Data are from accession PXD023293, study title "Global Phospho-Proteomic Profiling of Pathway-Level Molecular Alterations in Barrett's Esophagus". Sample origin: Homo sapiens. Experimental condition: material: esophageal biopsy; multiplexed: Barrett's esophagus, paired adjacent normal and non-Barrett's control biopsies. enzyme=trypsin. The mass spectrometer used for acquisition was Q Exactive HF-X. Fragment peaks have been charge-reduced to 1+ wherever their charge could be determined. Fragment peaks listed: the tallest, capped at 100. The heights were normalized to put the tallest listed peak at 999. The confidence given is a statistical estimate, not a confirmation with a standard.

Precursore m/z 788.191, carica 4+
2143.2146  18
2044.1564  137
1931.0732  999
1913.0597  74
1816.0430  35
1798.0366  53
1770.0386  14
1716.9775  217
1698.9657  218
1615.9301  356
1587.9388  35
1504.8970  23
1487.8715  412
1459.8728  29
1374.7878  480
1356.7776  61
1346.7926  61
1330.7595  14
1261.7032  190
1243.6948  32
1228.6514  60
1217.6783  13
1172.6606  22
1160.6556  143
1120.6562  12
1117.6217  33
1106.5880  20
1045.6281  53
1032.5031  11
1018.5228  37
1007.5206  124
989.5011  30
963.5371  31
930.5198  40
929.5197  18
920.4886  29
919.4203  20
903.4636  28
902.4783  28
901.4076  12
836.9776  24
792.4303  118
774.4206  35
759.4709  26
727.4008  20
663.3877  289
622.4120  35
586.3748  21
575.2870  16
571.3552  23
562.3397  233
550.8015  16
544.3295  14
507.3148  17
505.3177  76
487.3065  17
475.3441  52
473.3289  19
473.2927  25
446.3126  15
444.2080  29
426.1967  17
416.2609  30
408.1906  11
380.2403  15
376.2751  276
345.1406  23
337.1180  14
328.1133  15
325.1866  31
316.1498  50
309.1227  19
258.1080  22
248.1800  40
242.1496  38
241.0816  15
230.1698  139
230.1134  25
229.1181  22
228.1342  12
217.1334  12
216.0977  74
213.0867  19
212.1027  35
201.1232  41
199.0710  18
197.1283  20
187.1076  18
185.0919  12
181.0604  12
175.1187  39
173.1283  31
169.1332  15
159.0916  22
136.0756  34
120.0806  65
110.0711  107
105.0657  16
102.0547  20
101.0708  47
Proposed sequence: [+229.1629]-SEEIK[+229.1629]DTILQTVDLVSQETGEK[+229.1629]
Confidence: 0.99
Formula: C128[13C]12H236N29[15N]3O48
Matched intensity: 82%
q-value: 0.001
Organism: Homo sapiens
Stretches of unproven order: S1-E3, I4-K5
Assigned peaks: imm Q at 101.0708; imm E at 102.0547; int. TV-28 at 173.1283; int. VS at 187.1076; int. TV at 201.1232; int. QT-18 at 212.1027; int. SQ at 216.0977; int. DL at 229.1181; int. QT at 230.1134; intact tag at 230.1698; int. LQ at 242.1496; int. QE at 258.1080; int. TVD at 316.1498; int. SQE at 345.1406; y1 at 376.2751; int. QTVD at 444.2080; int. K[+229.1629]D at 473.2927; y2-18 at 487.3065; y2 at 505.3177; y3-18 at 544.3295; y3 at 562.3397; b3 at 575.2870; int. IK[+229.1629]D at 586.3748; y4 at 663.3877; y5-18 at 774.4206; y5 at 792.4303; y6-18 at 902.4783; y6-17 at 903.4636; y6 at 920.4886; y7-18 at 989.5011; y7 at 1007.5206; b5 at 1045.6281; y8 at 1106.5880; b6 at 1160.6556; b7-18 at 1243.6948; b7 at 1261.7032; a8 at 1346.7926; b8-18 at 1356.7776; b8 at 1374.7878; a9 at 1459.8728; b9 at 1487.8715; a10 at 1587.9388; b10 at 1615.9301; b11-18 at 1698.9657; b11 at 1716.9775; b12-18 at 1798.0366; b12 at 1816.0430; b13-18 at 1913.0597; b13 at 1931.0732; b14 at 2044.1564; b15 at 2143.2146